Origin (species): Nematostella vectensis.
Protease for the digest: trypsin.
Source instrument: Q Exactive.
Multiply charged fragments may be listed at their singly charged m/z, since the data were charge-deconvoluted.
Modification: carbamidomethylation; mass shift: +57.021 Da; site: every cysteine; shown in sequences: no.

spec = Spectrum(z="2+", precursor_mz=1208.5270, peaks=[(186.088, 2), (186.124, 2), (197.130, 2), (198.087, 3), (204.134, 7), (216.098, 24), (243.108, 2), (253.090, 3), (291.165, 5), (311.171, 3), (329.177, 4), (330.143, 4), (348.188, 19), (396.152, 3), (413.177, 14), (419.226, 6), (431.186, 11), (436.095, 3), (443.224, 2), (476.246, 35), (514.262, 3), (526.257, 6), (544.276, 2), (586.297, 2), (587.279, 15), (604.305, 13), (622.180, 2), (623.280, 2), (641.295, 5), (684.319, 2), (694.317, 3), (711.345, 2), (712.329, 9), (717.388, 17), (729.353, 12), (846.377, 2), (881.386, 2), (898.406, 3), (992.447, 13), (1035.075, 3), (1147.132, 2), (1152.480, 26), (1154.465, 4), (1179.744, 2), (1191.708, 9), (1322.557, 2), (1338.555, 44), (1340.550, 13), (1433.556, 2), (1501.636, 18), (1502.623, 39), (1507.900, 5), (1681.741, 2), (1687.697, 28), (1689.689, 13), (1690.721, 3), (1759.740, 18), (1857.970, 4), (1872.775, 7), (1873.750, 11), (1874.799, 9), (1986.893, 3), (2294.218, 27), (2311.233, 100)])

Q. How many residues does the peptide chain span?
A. 21 residues.

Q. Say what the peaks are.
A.
* 204.134 = y2
* 291.165 = y3
* 348.188 = y4
* 419.226 = y5
* 476.246 = y6
* 604.305 = y7
* 717.388 = y8
* 992.447 = y10
* 1152.480 = y11
* 1338.555 = y12
* 1687.697 = y14
* 1872.775 = y16
* 216.098 = b2
* 330.143 = b3
* 431.186 = b4
* 544.276 = b5
* 729.353 = b7
* 186.124 = y2-18
* 586.297 = y7-18
* 587.279 = y7-17
* 198.087 = b2-18
* 413.177 = b4-18
* 526.257 = b5-18
* 641.295 = b6-17
* 711.345 = b7-18
* 712.329 = b7-17
* 898.406 = b8-17
* 186.088 = int(NA)
* 243.108 = int(QN)
* 436.095 = int(CCD)
* 443.224 = int(NTLN)

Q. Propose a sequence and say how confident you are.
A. SQNTLNAWYWCCDIQGAGSGK (confident)

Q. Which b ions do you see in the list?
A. b2, b3, b4, b5 and b7.

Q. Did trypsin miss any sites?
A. Zero.